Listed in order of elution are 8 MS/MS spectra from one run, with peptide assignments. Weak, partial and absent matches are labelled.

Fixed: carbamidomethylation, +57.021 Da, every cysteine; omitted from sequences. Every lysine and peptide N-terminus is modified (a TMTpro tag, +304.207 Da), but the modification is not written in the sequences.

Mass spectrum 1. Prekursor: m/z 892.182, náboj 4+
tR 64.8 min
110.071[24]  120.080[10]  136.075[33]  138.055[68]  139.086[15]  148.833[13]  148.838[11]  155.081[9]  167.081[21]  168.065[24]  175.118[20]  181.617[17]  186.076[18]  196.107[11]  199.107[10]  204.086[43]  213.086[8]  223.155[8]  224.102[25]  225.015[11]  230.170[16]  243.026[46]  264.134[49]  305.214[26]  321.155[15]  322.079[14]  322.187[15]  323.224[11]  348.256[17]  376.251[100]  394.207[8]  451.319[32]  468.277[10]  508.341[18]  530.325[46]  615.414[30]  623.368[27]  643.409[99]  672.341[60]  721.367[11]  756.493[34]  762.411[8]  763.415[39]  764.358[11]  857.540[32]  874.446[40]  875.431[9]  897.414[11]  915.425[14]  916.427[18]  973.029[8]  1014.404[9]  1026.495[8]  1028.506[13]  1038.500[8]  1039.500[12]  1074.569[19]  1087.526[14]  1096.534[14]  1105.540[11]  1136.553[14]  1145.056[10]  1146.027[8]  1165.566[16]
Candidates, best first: {"APGLITPGS[Phospho]PPPAQQNQYVHISSS[Phospho]PQNTGR isolated at M+2": 0.50, "APGLITPGS[Phospho]PPPAQQNQYVHISS[Phospho]SPQNTGR isolated at M+2": 0.15, "APGLITPGS[Phospho]PPPAQQNQYVHIS[Phospho]SSPQNTGR isolated at M+2": 0.15}
The fragments leave the site open.
Ions assigned, assuming the first:
- 110.071: H immonium
- 136.075: Y immonium
- 175.118: y1
- 305.214: whole tag
- 322.079: internal PGS[Phospho]
- 348.256: a1
- 376.251: b1
- 394.207: internal PPAQ
- 530.325: b3
- 615.414: a4
- 643.409: b4
- 672.341: y6
- 756.493: b5
- 857.540: b6
- 915.425: y9-H3PO4
- 916.427: y9-H3PO4 iso1
- 1028.506: y10-H3PO4
- 1165.566: y11-H3PO4

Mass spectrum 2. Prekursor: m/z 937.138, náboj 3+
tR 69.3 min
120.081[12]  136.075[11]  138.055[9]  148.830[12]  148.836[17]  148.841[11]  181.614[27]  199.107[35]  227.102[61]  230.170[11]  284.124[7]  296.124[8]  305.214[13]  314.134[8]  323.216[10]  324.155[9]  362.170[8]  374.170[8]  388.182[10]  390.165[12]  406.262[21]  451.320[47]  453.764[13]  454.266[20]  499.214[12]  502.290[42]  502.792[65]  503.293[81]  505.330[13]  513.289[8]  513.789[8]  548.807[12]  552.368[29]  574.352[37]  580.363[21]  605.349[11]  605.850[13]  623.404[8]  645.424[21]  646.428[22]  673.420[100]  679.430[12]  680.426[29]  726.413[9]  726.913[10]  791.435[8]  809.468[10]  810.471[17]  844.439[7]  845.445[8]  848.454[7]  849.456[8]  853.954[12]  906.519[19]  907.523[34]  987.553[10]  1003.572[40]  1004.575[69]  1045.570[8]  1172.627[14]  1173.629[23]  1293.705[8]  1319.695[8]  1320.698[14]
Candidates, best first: {"TVS[Phospho]VPSEGQFPEYPPEGATK isolated at M+1": 0.95}
Backbone bonds with an ion: 9 of 19
Ions assigned:
- 120.081: F immonium
- 136.075: Y immonium
- 284.124: internal PEG
- 296.124: internal PSE-H2O
- 305.214: whole tag
- 314.134: internal PSE
- 324.155: internal PPE
- 374.170: internal FPE
- 390.165: internal PEY
- 406.262: b1
- 451.320: y1
- 453.764: y6(2+)
- 454.266: y6(2+) iso1
- 499.214: internal PSEGQ
- 502.290: y7(2+)
- 502.792: y7(2+) iso1
- 503.293: y7(2+) iso2
- 505.330: b2
- 552.368: y2
- 574.352: b3-H3PO4
- 623.404: y3
- 673.420: b4-H3PO4
- 680.426: y4
- 809.468: y5
- 810.471: y5 iso1
- 906.519: y6
- 907.523: y6 iso1
- 1003.572: y7
- 1004.575: y7 iso1

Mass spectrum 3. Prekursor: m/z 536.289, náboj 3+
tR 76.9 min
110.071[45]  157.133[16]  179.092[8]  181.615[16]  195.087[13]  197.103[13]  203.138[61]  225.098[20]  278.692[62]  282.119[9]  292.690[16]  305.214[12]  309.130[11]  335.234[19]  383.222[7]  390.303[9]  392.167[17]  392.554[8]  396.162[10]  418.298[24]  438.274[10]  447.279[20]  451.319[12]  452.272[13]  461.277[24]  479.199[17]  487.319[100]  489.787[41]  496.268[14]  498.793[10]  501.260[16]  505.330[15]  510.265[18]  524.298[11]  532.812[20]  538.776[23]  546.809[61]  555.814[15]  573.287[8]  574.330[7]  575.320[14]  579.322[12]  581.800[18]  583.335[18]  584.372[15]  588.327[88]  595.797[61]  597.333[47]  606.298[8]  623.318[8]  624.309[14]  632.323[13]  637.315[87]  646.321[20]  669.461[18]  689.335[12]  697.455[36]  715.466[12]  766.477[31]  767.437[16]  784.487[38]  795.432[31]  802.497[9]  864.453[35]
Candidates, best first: {"LS[Phospho]PISHGNTIAL": 0.98}
Backbone bonds with an ion: 7 of 11
Ions assigned:
- 110.071: H immonium
- 195.087: internal HG
- 197.103: internal SH-CO
- 203.138: y2
- 225.098: internal SH
- 282.119: internal SHG
- 305.214: whole tag
- 309.130: internal HGN
- 390.303: a1
- 396.162: internal SHGN
- 418.298: b1
- 461.277: b6-H3PO4(2+)
- 487.319: b2-H3PO4
- 489.787: b7-H3PO4(2+)
- 501.260: b6-H2O(2+)
- 510.265: b6(2+)
- 538.776: b7(2+)
- 546.809: b8-H3PO4(2+)
- 584.372: b3-H3PO4
- 595.797: b8(2+)
- 597.333: b9-H3PO4(2+)
- 606.298: internal PISHGN
- 637.315: b9-H2O(2+)
- 646.321: b9(2+)
- 697.455: b4-H3PO4
- 767.437: a4
- 784.487: b5-H3PO4
- 795.432: b4
- 864.453: b5-H2O

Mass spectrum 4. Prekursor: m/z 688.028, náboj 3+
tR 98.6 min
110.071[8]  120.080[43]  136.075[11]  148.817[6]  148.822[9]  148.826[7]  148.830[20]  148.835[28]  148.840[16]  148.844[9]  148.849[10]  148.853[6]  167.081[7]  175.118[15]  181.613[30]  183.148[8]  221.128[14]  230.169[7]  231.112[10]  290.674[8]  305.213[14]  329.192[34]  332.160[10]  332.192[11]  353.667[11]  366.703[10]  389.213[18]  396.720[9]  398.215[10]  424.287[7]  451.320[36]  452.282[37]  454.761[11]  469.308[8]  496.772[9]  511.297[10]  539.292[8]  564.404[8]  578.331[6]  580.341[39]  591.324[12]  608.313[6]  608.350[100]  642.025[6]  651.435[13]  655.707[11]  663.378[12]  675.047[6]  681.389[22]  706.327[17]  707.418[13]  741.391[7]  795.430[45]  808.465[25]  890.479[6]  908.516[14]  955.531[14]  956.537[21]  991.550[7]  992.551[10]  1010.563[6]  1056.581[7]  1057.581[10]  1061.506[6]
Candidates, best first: {"FQTNLTFTVPIS[Phospho]PGR": 0.99}
Backbone bonds with an ion: 8 of 14
Ions assigned:
- 120.080: F immonium
- 175.118: y1
- 305.213: whole tag
- 329.192: y3
- 353.667: y6(2+)
- 398.215: y4-H3PO4
- 424.287: a1
- 452.282: b1
- 511.297: y5-H3PO4
- 580.341: b2
- 608.350: y6-H3PO4
- 663.378: b3-H2O
- 681.389: b3
- 706.327: y6
- 707.418: y7-H3PO4
- 795.430: b4
- 808.465: y8-H3PO4
- 908.516: b5
- 955.531: y9-H3PO4
- 991.550: b6-H2O
- 1056.581: y10-H3PO4

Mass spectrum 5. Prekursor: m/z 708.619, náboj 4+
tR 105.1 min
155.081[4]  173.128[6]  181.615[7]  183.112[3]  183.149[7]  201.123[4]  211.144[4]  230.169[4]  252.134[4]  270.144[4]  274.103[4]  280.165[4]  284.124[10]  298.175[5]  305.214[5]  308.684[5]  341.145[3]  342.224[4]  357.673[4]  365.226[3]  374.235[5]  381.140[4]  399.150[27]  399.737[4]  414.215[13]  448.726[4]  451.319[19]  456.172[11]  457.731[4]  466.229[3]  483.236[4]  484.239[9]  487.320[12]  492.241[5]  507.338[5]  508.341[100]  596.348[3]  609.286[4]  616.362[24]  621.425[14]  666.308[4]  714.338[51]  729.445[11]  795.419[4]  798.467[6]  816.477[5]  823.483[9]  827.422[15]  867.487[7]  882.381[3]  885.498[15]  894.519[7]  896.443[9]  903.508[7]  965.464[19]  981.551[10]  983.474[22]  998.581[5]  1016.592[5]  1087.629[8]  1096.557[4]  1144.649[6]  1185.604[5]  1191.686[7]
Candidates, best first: {"S[Phospho]LELSSLAGPGEDPLSADSLGK": 0.99}
Backbone bonds with an ion: 11 of 21
Ions assigned:
- 155.081: internal GP
- 173.128: internal LS-CO
- 183.112: internal LS-H2O
- 183.149: internal PL-CO
- 201.123: internal LS
- 211.144: internal PL
- 274.103: internal SAD
- 280.165: internal PLS-H2O
- 284.124: internal PGE
- 298.175: internal PLS
- 305.214: whole tag
- 341.145: internal GPGE
- 399.150: internal PGED
- 451.319: y1
- 484.239: internal PLSAD
- 487.320: b2-H3PO4
- 508.341: y2
- 596.348: y9(2+)
- 609.286: internal PGEDPL
- 616.362: b3-H3PO4
- 621.425: y3
- 714.338: b3
- 729.445: b4-H3PO4
- 795.419: y13(2+)
- 816.477: b5-H3PO4
- 823.483: y5
- 827.422: b4
- 894.519: y6
- 896.443: b5-H2O
- 903.508: b6-H3PO4
- 981.551: y7
- 983.474: b6-H2O
- 1016.592: b7-H3PO4
- 1087.629: b8-H3PO4
- 1096.557: b7-H2O
- 1144.649: b9-H3PO4
- 1185.604: b8
- 1191.686: y9

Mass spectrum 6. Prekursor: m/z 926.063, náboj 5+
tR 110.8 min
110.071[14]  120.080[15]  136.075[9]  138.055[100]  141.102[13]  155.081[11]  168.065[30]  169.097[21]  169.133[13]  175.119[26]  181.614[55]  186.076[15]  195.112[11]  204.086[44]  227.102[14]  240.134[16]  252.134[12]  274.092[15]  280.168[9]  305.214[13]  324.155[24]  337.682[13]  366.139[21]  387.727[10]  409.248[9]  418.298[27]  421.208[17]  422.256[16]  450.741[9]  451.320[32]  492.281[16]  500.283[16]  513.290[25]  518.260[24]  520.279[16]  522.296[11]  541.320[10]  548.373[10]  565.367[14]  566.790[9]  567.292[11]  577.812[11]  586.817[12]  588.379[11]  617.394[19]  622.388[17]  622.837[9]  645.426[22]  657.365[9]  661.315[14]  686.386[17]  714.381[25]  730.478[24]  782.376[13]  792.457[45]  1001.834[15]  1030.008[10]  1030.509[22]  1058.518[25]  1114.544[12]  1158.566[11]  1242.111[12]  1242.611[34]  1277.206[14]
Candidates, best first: {"SST[Phospho]PPGESYFGVSSLQLKGQSQTSPDHRSDTSSPEVR isolated at M+2": 0.25, "SS[Phospho]TPPGESYFGVSSLQLKGQSQTSPDHRSDTSSPEVR isolated at M+2": 0.05, "SSTPPGESY[Phospho]FGVSSLQLKGQSQTSPDHRSDTSSPEVR isolated at M+2": 0.05}
The fragments leave the site open.
Ions assigned, assuming the first:
- 110.071: H immonium
- 120.080: F immonium
- 136.075: Y immonium
- 175.119: y1
- 305.214: whole tag
- 337.682: y6(2+)
- 500.283: y4
- 567.292: y10(2+)

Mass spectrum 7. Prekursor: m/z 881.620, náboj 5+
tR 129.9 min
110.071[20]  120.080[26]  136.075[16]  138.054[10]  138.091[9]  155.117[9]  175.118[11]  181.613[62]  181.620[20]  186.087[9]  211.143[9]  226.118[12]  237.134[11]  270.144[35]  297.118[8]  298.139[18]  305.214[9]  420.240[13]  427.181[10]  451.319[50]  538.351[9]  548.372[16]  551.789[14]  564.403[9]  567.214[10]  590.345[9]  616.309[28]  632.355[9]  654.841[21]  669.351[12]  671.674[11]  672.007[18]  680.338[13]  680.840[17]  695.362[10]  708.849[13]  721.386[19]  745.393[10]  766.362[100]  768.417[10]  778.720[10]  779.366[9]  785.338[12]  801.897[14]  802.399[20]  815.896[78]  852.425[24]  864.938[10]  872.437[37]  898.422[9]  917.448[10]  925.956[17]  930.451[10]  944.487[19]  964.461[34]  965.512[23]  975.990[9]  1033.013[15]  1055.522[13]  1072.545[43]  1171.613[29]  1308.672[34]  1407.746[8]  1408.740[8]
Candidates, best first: {"DLGMMIHEQGDVIDS[Phospho]IEANVENAEVHVQQANQQLSR isolated at M+2": 0.75, "DLGMMIHEQGDVIDS[Phospho]IEAN[Deamidated]VENAEVHVQQANQQLSR isolated at M+1": 0.15, "DLGMMIHEQGDVIDS[Phospho]IEANVEN[Deamidated]AEVHVQQANQQLSR isolated at M+1": 0.05}
A deamidated peptide is hard to tell from a heavier isotope of the unmodified one.
Ions assigned, assuming the first:
- 110.071: H immonium
- 175.118: y1
- 186.087: internal QG
- 237.134: internal VH
- 305.214: whole tag
- 420.240: b1
- 551.789: b7(2+)
- 590.345: b3
- 616.309: b8(2+)
- 654.841: y11(2+)
- 680.338: b9(2+)
- 680.840: b9(2+) iso1
- 708.849: b10(2+)
- 721.386: b4
- 745.393: y6
- 766.362: b11(2+)
- 815.896: b12(2+)
- 852.425: b5
- 872.437: b13(2+)
- 917.448: y16-NH3(2+)
- 925.956: y16(2+)
- 944.487: y8
- 964.461: b15-H3PO4(2+)
- 965.512: b6
- 1055.522: y9-NH3
- 1072.545: y9
- 1171.613: y10
- 1308.672: y11
- 1407.746: y12
- 1408.740: y12 iso1

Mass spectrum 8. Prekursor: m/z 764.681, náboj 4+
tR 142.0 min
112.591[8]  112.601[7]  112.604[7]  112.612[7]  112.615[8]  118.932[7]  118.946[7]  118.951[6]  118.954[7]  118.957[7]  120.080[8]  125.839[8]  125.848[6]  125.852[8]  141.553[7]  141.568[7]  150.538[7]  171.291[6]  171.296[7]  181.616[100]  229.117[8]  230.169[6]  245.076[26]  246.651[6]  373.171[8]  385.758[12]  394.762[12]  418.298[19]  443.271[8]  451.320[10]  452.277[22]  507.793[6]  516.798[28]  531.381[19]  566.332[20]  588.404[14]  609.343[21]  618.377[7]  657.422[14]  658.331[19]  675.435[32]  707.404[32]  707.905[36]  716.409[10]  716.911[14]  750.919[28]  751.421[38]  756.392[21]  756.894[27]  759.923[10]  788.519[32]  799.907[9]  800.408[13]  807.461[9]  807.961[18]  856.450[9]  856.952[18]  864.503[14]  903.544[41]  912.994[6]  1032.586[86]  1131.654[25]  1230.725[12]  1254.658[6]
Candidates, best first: {"LLGSLDEVVLLSPVPELRDSS[Phospho]K isolated at M+1": 0.60, "LLGSLDEVVLLSPVPELRDS[Phospho]SK isolated at M+1": 0.40}
The fragments leave the site open.
Ions assigned, assuming the first:
- 229.117: internal LD
- 245.076: internal DE
- 373.171: internal GSLD
- 418.298: b1
- 451.320: y1
- 531.381: b2
- 588.404: b3
- 609.343: y8-H3PO4(2+)
- 657.422: b4-H2O
- 658.331: y8(2+)
- 675.435: b4
- 707.404: y10-H3PO4(2+)
- 707.905: y10-H3PO4(2+) iso1
- 750.919: y11-H3PO4(2+)
- 751.421: y11-H3PO4(2+) iso1
- 756.392: y10(2+)
- 756.894: y10(2+) iso1
- 759.923: p-H2O(4+)
- 788.519: b5
- 799.907: y11(2+)
- 800.408: y11(2+) iso1
- 807.461: y12-H3PO4(2+)
- 807.961: y12-H3PO4(2+) iso1
- 856.450: y12(2+)
- 856.952: y12(2+) iso1
- 903.544: b6
- 912.994: y13(2+)
- 1032.586: b7
- 1131.654: b8
- 1230.725: b9

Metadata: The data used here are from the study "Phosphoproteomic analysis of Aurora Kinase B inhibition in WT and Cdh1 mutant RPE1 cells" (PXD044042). Taxonomy: Homo sapiens. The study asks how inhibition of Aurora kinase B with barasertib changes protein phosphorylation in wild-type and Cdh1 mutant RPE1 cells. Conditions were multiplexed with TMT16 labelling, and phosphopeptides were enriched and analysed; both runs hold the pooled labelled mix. Experimental condition: strain: RPE1; material: cells; tmt mix: wild type and Cdh1 mutant, barasertib and untreated. Protein digestion was performed with trypsin. The fragmentation method was HCD, and the measurements were made on Orbitrap Eclipse.